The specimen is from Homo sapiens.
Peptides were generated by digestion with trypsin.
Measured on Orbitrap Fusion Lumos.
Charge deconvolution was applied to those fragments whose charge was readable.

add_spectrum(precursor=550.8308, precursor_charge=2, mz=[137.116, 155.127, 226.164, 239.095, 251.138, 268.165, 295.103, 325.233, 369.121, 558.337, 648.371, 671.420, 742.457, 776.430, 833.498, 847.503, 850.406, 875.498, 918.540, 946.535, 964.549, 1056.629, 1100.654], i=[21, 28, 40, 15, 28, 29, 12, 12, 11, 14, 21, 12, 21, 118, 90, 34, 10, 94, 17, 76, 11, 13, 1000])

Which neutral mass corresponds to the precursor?
It comes to 1099.647 Da, via (m/z − 1.00728) × 2.

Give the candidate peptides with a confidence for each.
TR[Label:13C(6)15N(4)]PPSVQVAK[Label:13C(6)15N(2)]
Probability: 99%

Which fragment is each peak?
137.116 -> y1-H2O+, 155.127 -> y1+, 226.164 -> y2+, 251.138 -> b2-NH3+, 268.165 -> b2+, 325.233 -> y3+, 648.371 -> b6+, 776.430 -> b7+, 833.498 -> y8+, 847.503 -> a8+, 875.498 -> b8+, 918.540 -> a9+, 946.535 -> b9+, 1100.654 -> prec+

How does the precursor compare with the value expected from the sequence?
m/z (calc) = 550.8307; error = +0.2 ppm.